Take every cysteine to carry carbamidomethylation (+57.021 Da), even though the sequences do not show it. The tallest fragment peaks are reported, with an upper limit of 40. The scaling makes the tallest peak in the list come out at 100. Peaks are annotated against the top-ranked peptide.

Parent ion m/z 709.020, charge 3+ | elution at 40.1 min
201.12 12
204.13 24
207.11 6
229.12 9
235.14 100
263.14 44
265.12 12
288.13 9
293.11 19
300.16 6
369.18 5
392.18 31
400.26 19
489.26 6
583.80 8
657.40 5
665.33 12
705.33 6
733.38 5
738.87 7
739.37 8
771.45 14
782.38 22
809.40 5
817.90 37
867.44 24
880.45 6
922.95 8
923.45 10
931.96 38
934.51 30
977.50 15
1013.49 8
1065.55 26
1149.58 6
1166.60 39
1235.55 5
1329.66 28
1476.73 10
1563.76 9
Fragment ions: y2 +GK (204.13); y4 +PV (400.26); y6 +RT (657.40); y7 +N (771.45); y8 +Y (934.51); y9 +M (1065.55); y10 +T (1166.60); y10++ (583.80); y11 +Y (1329.66); y11++ (665.33); y12 +F (1476.73); y12++ (738.87); y13 +S (1563.76); y13++ (782.38); y14++ +A (817.90); y15++ +V (867.44); y16++ +E (931.96); y17++ +Y (1013.49); b2 +VY (263.14); b3 +E (392.18); y10-NH3 (1149.58); y14-NH3++ (809.40); y16-H2O++ (922.95); y16-NH3++ (923.45); a2 (235.14); internal EV-CO (201.12); internal EV (229.12); internal YT (265.12); internal YE (293.11); internal EVA (300.16); y12++ iso1 (739.37)
Match: VYEVASFYTMYNRTPVGK
ID confidence: 99%
PTMs: none; Molecular formula: C98H145N23O28S; Share of listed intensity explained: 91%; Backbone bonds with an ion: 14 of 17; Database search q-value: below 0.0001; From protein: Uncharacterized protein (CTHT_0052320, G0SDM6); Organism: Chaetomium thermophilum

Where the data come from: Material from Thermochaetoides thermophila was analysed. Sample conditions: material: purified mitochondrial complex I. Protein digestion was performed with trypsin. Fragmentation: HCD; instrument: Orbitrap Fusion Lumos.